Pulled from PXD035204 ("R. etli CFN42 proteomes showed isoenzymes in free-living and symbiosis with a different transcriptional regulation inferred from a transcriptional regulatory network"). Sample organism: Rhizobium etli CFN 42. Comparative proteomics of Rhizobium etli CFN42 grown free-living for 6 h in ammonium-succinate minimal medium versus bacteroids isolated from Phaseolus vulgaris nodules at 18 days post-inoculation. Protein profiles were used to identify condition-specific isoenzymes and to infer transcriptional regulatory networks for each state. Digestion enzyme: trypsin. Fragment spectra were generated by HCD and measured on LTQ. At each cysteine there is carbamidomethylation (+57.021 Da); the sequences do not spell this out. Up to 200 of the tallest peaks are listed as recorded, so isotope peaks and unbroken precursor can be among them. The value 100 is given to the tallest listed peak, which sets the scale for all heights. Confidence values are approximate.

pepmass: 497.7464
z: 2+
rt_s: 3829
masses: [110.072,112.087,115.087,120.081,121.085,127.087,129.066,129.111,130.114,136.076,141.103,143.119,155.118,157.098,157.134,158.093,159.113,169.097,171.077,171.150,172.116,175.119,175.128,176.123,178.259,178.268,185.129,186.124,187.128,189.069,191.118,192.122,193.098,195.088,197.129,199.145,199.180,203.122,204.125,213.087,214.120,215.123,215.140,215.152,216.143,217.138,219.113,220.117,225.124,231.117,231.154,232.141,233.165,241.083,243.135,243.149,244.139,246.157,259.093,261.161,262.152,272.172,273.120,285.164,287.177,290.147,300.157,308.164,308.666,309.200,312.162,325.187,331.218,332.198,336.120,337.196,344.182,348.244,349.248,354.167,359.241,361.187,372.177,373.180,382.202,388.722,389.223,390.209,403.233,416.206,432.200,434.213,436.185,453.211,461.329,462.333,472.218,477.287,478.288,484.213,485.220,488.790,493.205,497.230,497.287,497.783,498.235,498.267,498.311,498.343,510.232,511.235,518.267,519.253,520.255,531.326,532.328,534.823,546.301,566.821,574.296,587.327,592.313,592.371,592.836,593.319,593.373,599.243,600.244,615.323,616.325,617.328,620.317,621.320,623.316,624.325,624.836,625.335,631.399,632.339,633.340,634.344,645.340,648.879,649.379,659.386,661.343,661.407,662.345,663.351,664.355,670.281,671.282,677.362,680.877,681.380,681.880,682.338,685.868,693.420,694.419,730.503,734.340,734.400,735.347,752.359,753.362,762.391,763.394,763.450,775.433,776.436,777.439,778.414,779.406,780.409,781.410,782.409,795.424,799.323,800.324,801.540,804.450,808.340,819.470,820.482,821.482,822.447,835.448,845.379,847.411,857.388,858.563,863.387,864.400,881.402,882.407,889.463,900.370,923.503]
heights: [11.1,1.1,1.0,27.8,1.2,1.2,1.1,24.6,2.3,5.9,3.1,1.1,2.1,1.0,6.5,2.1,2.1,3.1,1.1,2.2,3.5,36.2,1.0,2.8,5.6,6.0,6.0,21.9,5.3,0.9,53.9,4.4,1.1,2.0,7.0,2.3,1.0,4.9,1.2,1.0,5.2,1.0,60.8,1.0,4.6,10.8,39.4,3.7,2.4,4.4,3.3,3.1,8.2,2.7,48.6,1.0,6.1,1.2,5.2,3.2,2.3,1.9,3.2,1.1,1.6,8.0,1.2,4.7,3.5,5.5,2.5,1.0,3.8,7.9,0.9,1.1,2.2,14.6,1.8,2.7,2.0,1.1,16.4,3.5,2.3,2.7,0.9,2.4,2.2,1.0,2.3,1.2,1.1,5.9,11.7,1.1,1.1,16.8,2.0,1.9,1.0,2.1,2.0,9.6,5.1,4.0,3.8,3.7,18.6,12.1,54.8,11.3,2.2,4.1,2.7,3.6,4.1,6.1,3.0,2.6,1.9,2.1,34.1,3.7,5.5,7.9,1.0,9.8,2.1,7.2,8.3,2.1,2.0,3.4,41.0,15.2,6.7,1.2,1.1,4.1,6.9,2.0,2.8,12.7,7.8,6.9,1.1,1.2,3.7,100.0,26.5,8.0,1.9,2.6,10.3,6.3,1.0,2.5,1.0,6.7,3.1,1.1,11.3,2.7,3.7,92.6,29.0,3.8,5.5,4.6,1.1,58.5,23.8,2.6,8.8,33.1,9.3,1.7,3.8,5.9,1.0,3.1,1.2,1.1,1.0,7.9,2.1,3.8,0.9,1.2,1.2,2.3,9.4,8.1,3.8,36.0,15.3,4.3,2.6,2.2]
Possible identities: {"LEELGYDR": "secure"}
Mods: none
Molecular formula: C43H67N11O16
Intensity explained: 33%
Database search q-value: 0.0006
From protein: Plasmid partitioning protein RepBf1 (repBf1, Q2JY76)
Position in protein: 161-168
Protein's organism: Rhizobium etli
Peak annotations:
- y6, 752.359
- a2, 215.140
- y4, 510.232
- b2, 243.135
- y5, 623.316
- y1, 175.119
- y7, 881.402
- y6 isotope, 753.362
- b3, 372.177
- y7 isotope, 882.407
- y5 isotope, 624.325
- y4 isotope, 511.235
- y7-H2O, 863.387
- y2, 290.147
- b2 isotope, 244.139
- y3, 453.211
- imm. Y, 136.076
- a2 isotope, 216.143
- b3 isotope, 373.180
- y2-NH3, 273.120
- y1 isotope, 176.123
- b3-H2O, 354.167
- y5^2+, 312.162
- b2-H2O, 225.124
- y7-H2O^2+, 432.200
- a3, 344.182
- y1-NH3, 158.093
- y4-NH3, 493.205
- int ELG, 300.157
- imm. R-NH3, 112.087
- y3-NH3, 436.185
- int GYD, 336.120
Another precursor seems to contribute: NVFIEQSR, charge 2, m/z 496.76; its peaks: b2 214.120, y2 262.152, b3 361.187, y3 390.209, y4 519.253, y5 632.339, y6 779.406